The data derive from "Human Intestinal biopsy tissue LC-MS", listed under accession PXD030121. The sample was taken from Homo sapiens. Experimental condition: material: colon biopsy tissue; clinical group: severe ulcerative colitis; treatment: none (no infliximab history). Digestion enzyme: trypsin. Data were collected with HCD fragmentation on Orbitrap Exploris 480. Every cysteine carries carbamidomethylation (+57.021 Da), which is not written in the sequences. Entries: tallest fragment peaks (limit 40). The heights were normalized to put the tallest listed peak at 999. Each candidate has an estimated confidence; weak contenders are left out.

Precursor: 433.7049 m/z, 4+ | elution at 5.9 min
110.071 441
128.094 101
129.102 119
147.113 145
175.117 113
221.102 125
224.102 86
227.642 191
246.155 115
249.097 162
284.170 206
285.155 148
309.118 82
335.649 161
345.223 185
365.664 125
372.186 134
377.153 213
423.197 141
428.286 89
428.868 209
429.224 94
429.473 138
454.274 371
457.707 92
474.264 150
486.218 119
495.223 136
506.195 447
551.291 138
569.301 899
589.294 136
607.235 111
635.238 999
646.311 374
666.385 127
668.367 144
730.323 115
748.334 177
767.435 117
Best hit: HPSHSTTPSGPGDEVAR 99%
Elemental formula: C71H110N24O27 | Calculated monoisotopic mass: 1730.7972 Da | Mass error: -3.9 ppm | Matched intensity: 33% | Precursor neutral mass: 1730.790 Da
Annotated peaks:
ion	m/z
H immonium	110.071
y1	175.117
b4-H2O 2+	221.102
y2	246.155
y3	345.223
b7-H2O 2+	365.664
y7 2+	372.186
b8 2+	423.197
b9-H2O 2+	457.707
y4	474.264
b10-H2O 2+	486.218
b10 2+	495.223
y5	589.294
y6	646.311
b7-H2O	730.323
b7	748.334